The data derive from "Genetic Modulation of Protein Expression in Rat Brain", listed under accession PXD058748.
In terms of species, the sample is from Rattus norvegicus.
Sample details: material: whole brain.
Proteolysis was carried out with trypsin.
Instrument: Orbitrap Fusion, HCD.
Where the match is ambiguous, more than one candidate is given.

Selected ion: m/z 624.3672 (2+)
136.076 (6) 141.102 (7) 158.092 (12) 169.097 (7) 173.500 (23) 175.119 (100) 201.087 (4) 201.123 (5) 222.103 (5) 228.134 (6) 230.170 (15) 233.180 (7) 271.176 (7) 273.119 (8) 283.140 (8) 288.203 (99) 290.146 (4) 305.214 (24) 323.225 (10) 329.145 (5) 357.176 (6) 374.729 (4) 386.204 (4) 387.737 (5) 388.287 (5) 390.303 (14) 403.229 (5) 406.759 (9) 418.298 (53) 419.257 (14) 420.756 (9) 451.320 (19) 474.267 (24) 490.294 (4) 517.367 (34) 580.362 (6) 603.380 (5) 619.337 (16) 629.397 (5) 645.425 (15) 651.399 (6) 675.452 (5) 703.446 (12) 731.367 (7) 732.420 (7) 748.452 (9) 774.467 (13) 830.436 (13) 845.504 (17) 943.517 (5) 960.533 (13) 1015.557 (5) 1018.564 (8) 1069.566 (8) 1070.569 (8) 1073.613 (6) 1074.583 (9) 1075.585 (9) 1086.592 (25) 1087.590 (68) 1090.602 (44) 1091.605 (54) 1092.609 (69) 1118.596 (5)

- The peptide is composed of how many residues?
  Residue count: 8.

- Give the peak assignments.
  158.092 y1-NH3, 175.119 y1, 273.119 y2-NH3, 290.146 y2, 305.214 cleaved tag, 329.145 int(QEA), 357.176 int(VQE), 386.204 y3-NH3, 390.303 a1, 403.229 y3, 418.298 b1, 474.267 y4, 517.367 b2, 645.425 b3, 731.367 y6, 774.467 b4, 830.436 y7, 845.504 b5, 1073.613 b7

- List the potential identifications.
  1. (+304.21)-IVQEALDR 0.90
2. (+304.21)-LVQEALDR 0.05
The I/L forms fit the peaks equally well.

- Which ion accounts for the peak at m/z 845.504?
  That's b5 at m/z 845.504, in other words the first 5 residues (IVQEA), charge 1+.